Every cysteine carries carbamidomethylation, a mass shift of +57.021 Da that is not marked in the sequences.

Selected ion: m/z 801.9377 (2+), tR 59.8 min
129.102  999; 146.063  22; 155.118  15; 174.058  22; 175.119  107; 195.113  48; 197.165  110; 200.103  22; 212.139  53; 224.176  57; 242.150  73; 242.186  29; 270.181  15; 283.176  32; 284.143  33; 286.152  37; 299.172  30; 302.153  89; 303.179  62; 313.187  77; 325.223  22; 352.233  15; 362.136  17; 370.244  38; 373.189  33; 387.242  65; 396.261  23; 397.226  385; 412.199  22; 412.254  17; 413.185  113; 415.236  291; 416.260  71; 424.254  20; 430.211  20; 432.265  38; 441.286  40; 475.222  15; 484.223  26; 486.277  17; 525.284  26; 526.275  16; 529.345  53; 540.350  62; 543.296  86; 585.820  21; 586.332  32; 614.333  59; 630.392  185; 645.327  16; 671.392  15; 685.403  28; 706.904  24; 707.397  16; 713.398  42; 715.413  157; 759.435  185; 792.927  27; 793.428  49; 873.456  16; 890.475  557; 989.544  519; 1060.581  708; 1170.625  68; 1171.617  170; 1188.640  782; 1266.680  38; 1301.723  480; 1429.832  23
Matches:
  (+42.01)-MKLQAVMETLLQR (0.99)
Monoisotopic mass: 1601.8633 Da; Mass error: -1.5 ppm; Intensity explained: 75%; Bonds covered: 12 of 12; From protein: AT-rich interactive domain-containing protein 3A (ARID3A, Q99856); Species: Homo sapiens; Measured neutral mass: 1601.861 Da
Identified fragments: {"146.06": "a1", "174.06": "b1", "175.12": "y1", "200.10": "QA internal", "242.15": "LQ internal", "242.19": "KL internal", "284.14": "b2-H2O", "286.15": "y2-NH3", "299.17": "QAV internal", "302.15": "b2", "303.18": "y2", "313.19": "LQA internal", "362.14": "MET internal", "370.24": "KLQ internal", "387.24": "a3", "397.23": "b3-H2O", "412.25": "LQAV internal", "415.24": "b3", "416.26": "y3", "430.21": "QAVM internal", "475.22": "METL internal", "525.28": "b4-H2O", "529.35": "y4", "543.30": "b4", "585.82": "y10-H2O^2", "614.33": "b5", "630.39": "y5", "685.40": "a6", "706.90": "y12-NH3^2", "713.40": "b6", "715.41": "y12^2", "759.44": "y6", "792.93": "parent-H2O^2", "793.43": "parent-NH3^2", "873.46": "y7-NH3", "890.48": "y7", "989.54": "y8", "1060.58": "y9", "1170.63": "y10-H2O", "1171.62": "y10-NH3", "1188.64": "y10", "1301.72": "y11"}

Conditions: The sample was obtained from Homo sapiens. For digestion, trypsin was used. For these spectra the fragmentation method was HCD.